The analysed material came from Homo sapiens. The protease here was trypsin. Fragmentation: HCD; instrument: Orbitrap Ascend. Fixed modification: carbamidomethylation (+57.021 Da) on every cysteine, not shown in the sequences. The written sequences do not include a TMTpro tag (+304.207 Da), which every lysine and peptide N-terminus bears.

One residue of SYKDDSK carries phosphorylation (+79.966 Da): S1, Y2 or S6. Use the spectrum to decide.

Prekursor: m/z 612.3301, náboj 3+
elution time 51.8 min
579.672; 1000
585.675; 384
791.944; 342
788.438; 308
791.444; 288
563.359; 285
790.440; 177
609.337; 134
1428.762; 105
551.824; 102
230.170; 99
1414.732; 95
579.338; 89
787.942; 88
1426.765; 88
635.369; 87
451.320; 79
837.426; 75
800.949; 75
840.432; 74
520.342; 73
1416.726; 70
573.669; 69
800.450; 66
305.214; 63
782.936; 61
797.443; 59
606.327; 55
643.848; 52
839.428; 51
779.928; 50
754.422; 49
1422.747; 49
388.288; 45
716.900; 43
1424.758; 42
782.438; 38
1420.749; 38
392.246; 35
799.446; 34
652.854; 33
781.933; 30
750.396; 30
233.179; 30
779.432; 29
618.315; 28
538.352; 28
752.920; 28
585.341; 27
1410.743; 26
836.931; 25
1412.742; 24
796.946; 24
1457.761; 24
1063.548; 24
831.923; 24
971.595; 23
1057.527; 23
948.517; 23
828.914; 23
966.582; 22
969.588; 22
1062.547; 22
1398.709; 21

Modification at S6 explains b4^2 at 551.824, b5^2 at 609.337 and y2 at 618.315; modification at Y2 does not. The signal assigned to b1 at 392.246, b4^2 at 551.824 and b5^2 at 609.337 is compatible with S6 and not with S1. The modification is assigned to S6: SYKDDS[+79.9663]K.

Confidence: almost certain
Fragment assignments: 305.21 (intact tag) | 392.25 (b1) | 451.32 (y1) | 520.34 (y2-H3PO4) | 551.82 (b4^2) | 579.67 (prec-H3PO4^3) | 606.33 (prec-H2O^3) | 609.34 (b5^2) | 618.32 (y2) | 635.37 (y3-H3PO4) | 643.85 (b6-H3PO4^2) | 750.40 (y4-H3PO4)